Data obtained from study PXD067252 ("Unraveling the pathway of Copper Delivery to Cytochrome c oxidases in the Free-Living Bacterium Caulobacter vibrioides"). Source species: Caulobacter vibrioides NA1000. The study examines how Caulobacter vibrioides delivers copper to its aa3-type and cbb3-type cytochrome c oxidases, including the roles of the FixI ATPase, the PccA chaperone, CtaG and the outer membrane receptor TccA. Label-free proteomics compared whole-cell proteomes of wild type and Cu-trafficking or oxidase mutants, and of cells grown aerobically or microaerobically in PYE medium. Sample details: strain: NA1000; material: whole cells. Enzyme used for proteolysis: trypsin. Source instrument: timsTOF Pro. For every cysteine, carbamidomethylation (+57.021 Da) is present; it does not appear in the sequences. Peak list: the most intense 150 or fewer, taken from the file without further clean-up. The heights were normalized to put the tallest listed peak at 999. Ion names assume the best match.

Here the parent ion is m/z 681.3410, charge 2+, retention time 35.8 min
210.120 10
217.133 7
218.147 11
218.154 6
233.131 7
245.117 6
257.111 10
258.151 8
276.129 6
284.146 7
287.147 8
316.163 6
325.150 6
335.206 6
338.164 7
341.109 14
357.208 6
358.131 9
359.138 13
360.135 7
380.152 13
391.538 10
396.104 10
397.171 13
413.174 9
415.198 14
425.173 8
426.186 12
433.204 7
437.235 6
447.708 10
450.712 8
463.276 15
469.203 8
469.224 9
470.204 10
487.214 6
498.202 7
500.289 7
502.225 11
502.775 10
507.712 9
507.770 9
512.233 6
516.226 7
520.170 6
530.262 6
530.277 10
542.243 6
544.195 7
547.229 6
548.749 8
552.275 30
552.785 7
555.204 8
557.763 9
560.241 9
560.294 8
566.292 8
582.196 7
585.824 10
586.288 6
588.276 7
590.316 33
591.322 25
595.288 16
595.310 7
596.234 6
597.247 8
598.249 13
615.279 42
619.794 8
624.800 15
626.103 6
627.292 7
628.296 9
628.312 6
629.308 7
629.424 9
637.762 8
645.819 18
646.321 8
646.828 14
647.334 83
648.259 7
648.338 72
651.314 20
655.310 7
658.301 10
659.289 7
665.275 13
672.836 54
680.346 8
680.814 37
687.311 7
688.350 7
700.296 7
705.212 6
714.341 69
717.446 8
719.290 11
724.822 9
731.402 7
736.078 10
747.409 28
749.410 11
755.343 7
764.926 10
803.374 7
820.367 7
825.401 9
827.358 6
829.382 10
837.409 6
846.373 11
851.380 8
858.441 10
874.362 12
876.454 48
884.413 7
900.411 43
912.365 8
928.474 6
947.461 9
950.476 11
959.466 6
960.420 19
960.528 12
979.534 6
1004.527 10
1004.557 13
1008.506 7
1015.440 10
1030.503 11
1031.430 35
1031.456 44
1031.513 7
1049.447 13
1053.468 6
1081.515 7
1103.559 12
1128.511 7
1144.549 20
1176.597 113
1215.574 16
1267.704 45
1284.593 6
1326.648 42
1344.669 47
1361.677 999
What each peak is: 218.147 y2 | 316.163 y6-NH3^2+ | 341.109 b4-NH3 | 358.131 b4 | 415.198 internal-NGDK | 450.712 b9^2+ | 469.203 b5-NH3 | 502.775 y9^2+ | 507.712 b10-NH3^2+ | 516.226 b10^2+ | 560.294 y10^2+ | 598.249 b6-NH3 | 615.279 b6 | 645.819 y12^2+ | 646.321 y12^2+ isotope | 672.836 parent-NH3^2+ | 714.341 b7 | 747.409 y7 | 858.441 y8-H2O | 876.454 y8 | 900.411 b9 | 1004.557 y9 | 1031.456 b10 | 1144.549 b11 | 1176.597 y11 | 1215.574 b12 | 1361.677 parent
Peptide candidates:
1. ANGDKEVGEMIAK, firm
Chemical formula: C56H96N16O21S
Matched intensity: 54%
From protein: Chaperonin GroEL (groEL, B8H163)
Taxon: Caulobacter vibrioides
Specificity: one end was not made by the enzyme